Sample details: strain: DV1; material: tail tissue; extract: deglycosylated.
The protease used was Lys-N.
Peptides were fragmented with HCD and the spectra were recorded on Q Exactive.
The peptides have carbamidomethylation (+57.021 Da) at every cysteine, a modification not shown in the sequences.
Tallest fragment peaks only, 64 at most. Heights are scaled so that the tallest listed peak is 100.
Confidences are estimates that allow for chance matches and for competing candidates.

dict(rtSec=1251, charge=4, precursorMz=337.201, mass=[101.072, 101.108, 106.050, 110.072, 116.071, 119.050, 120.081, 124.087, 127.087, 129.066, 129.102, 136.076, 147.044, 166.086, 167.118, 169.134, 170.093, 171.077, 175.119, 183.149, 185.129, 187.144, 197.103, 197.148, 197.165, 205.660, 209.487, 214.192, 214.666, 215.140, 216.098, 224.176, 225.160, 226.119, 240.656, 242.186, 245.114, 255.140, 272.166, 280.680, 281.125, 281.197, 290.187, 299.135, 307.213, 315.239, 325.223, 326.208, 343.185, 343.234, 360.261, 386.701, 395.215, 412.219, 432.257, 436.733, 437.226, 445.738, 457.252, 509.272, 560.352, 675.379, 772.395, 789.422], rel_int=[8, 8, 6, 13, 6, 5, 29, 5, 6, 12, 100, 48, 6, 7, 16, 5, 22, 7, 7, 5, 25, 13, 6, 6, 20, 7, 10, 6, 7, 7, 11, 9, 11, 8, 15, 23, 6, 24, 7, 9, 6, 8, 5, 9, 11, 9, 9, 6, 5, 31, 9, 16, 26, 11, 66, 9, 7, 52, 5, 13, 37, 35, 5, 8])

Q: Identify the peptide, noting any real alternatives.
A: KITITNDKGRLS
Reliability: almost certain, 99%

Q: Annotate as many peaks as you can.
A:
- 106.050: y1
- 432.257: y4
- 560.352: y5
- 280.680: y5++
- 675.379: y6
- 789.422: y7
- 395.215: y7++
- 445.738: y8++
- 242.186: b2
- 343.234: b3
- 272.166: y5-NH3++
- 772.395: y7-NH3
- 386.701: y7-NH3++
- 436.733: y8-H2O++
- 437.226: y8-NH3++
- 224.176: b2-H2O
- 225.160: b2-NH3
- 325.223: b3-H2O
- 326.208: b3-NH3
- 101.108: a1
- 214.192: a2
- 315.239: a3
- 187.144: internal IT-CO
- 215.140: internal IT
- 216.098: internal TN
- 457.252: internal DKGR

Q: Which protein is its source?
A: Secreted protein (A0A1I8I9J3), residues 936 to 947 (not unique: other genes encoding it, 15).

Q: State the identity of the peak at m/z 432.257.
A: m/z 432.257 = y4; the last 4 residues (GRLS), charge 1+.

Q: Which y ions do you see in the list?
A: y1, y4, y5, y6, y7 and y8.